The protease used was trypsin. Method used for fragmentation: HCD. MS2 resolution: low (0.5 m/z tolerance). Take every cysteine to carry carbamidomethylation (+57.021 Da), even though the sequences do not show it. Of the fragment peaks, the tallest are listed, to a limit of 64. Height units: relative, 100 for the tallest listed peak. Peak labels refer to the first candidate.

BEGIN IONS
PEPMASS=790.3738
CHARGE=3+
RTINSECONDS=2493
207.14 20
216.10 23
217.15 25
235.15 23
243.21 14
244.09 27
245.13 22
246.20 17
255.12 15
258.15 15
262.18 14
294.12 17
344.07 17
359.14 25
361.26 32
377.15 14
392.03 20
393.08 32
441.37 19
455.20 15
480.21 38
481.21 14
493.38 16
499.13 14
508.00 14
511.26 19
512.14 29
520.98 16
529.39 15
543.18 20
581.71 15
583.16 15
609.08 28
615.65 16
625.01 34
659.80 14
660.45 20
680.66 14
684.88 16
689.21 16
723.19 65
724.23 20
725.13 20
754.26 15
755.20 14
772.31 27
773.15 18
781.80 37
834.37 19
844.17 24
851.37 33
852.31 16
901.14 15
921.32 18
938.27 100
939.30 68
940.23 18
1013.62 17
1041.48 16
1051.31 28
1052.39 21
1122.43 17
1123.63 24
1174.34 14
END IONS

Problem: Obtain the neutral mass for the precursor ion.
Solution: Multiplying (m/z − 1.00728) by 3 gives a neutral mass of 2368.100 Da.

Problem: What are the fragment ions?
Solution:
393.08,y(3) +FAR
480.21,y(4) +S
609.08,y(5) +E
723.19,y(6) +N
851.37,y(7) +Q
938.27,y(8) +S
1051.31,y(9) +L
1122.43,y(10) +A
921.32,y(8)-17
754.26,b(6)-17
659.80,b(11)^2+ or b(17)^3+
481.21,y(4) 13C
724.23,y(6) 13C
852.31,y(7) 13C
939.30,y(8) 13C
1052.39,y(9) 13C

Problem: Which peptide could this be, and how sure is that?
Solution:
#1 MKNEMHLEFSALSQNESFAR | near certain

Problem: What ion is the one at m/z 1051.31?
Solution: The peak at m/z 1051.31 is the ion y(9), which here means the last 9 residues (LSQNESFAR), charge 1+.